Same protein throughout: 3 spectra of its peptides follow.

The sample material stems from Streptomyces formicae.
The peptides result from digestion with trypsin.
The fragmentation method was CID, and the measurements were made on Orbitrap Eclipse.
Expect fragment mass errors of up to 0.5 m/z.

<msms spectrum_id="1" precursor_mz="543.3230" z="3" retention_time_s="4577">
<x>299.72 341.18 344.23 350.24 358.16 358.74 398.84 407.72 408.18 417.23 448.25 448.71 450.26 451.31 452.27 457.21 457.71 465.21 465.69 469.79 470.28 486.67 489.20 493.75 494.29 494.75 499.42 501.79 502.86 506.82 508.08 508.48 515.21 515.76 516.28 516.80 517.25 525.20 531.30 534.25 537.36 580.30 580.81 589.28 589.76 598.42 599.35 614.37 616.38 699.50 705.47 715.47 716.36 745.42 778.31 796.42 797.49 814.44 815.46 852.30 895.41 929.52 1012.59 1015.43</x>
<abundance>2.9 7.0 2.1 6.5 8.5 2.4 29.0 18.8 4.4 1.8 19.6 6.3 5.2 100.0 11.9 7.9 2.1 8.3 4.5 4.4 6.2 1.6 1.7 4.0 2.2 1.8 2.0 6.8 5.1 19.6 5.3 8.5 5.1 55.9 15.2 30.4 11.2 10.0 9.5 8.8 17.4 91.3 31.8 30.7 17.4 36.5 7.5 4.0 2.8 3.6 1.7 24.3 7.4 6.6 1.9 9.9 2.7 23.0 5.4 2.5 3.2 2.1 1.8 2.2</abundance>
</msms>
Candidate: (+304.21)-VDPVVDTFK(+304.21)
Chance of being right: 99%
Alternative assignments: -
Matched peaks: y1 = 451.31 | b8-H2O 2+ or y2-H2O = 580.30 | b7 2+ = 515.76 | y2 = 598.42 | b8 2+ = 589.28 | b5-H2O 2+ or y4-H2O 2+ = 398.84 | b4 = 715.47 | y4 or b5 = 814.44 | y5-H2O 2+ = 448.25 | y6 2+ or b7-H2O 2+ = 506.82 | y4 2+ or b5 2+ = 407.72 | precursor-H2O 3+ = 537.36 | y1 isotope = 452.27 | y4-H2O or b5-H2O = 796.42 | b4 2+ = 358.16 | b6 2+ = 465.21 | y2 isotope = 599.35 | b4 isotope = 716.36 | y3 = 699.50 | b3 = 616.38 | b6 = 929.52

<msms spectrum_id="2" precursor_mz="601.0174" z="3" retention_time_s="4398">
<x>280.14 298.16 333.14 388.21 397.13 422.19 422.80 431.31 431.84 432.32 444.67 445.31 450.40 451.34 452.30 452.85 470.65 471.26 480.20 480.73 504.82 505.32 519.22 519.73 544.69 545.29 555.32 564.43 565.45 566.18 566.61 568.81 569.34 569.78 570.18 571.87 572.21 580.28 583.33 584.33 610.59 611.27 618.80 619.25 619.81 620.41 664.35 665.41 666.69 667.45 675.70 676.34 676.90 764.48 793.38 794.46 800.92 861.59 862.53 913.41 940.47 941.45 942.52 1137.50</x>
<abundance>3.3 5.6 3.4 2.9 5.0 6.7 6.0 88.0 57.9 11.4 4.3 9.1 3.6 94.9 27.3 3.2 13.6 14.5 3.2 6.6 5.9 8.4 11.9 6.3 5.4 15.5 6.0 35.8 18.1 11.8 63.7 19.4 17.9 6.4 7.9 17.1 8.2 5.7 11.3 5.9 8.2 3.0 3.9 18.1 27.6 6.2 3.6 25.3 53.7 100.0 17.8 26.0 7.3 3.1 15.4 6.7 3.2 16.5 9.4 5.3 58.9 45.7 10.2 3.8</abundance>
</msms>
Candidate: (+304.21)-TSGDGAFPVTIK(+304.21)
Chance of being right: 99%
Alternative assignments: -
Matched peaks: y1 = 451.34 | y5 2+ = 431.31 | b7 = 940.47 | y2 = 564.43 | b10 2+ = 619.81 | y1 isotope = 452.30 | b11 2+ = 676.34 | b4 or y3 = 665.41 | b9 2+ or y8 2+ = 568.81 | y5 = 861.59 | b6 = 793.38 | b7 2+ = 470.65 | b8 2+ = 519.22 | y5 isotope = 862.53 | y6 2+ = 505.32 | b10-H2O 2+ = 610.59 | b6 isotope = 794.46 | b6 2+ = 397.13 | y4 = 764.48 | b6-H2O 2+ = 388.21

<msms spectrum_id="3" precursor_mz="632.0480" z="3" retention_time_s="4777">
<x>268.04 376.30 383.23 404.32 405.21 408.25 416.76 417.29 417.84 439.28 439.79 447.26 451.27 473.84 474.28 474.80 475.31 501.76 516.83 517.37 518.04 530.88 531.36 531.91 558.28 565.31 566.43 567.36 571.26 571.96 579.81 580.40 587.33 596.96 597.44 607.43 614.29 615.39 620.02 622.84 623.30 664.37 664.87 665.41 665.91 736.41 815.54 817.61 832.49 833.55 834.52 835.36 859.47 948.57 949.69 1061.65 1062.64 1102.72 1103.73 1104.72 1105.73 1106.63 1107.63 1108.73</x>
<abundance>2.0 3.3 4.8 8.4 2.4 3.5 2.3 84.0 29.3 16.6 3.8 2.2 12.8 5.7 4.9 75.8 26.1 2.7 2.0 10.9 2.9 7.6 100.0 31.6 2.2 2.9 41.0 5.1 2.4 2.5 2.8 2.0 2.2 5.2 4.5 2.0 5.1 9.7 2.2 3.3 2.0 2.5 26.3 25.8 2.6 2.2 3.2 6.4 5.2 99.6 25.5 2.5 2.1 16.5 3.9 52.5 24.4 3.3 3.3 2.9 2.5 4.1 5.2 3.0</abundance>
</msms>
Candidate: (+304.21)-QPLYAAIPAVDK(+304.21)
Chance of being right: 99%
Alternative assignments: -
Matched peaks: b7 2+ = 531.36 | y5 = 833.55 | y5 2+ = 417.29 | b6 2+ = 474.80 | b7 = 1061.65 | y2 = 566.43 | b10 2+ = 664.87 | y3 = 665.41 | y5 isotope = 834.52 | b7 isotope = 1062.64 | b5 2+ = 439.28 | b6 = 948.57 | y1 = 451.27 | a3 or b9 2+ = 615.39 | y6 2+ = 473.84 | y2 isotope = 567.36 | b6 isotope = 949.69 | y5-H2O = 815.54 | y4 = 736.41 | b5-H2O = 859.47

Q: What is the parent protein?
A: Putative ABC transporter, periplasmic iron-siderophore binding protein (KY5_7488c, A0A291QLW3).

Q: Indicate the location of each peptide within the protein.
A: TSGDGAFPVTIK (42-53), VDPVVDTFK (246-254), QPLYAAIPAVDK (294-305).

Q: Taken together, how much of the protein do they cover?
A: Residue count: 33 covered of 348 total (9%).